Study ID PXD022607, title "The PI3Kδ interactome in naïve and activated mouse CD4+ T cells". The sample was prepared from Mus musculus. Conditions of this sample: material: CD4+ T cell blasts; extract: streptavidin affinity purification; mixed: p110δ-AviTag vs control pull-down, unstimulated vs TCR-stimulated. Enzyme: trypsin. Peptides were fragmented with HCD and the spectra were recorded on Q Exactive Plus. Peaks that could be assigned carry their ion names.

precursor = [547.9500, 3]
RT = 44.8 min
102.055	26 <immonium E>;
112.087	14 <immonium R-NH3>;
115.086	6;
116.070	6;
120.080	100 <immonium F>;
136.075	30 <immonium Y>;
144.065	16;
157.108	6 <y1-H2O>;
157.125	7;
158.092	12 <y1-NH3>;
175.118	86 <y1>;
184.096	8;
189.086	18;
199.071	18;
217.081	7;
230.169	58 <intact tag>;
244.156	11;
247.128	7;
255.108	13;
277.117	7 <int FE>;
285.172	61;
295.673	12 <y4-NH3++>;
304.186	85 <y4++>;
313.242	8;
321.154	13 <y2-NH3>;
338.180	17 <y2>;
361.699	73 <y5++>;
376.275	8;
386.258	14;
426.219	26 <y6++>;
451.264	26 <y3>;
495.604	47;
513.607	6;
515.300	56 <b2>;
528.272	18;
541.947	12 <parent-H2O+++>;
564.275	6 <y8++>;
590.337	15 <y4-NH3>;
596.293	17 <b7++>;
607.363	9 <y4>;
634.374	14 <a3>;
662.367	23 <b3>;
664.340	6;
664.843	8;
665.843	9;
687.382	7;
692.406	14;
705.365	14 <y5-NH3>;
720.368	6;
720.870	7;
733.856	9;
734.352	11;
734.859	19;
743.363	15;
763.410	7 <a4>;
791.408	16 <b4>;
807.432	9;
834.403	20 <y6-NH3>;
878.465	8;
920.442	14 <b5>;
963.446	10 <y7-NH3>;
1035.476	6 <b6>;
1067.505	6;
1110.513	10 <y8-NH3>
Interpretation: [TMT6plex]-DK[Acetyl]FEEDRIYR
Match probability: 0.90
Modified residues: a TMT 6/10/11-plex tag on the N-terminus and acetylation on K2
Elemental formula: C70[13C]4H113N18[15N]O23
Calculated monoisotopic mass: 1640.8361 Da
Precursor error: -4.8 ppm
Explained intensity: 67%
Bonds covered: 8 of 9
From protein: Acetyl-CoA carboxylase 1 (Acaca, Q5SWU9)
Taxon: Mus musculus
Precursor neutral mass: 1640.828 Da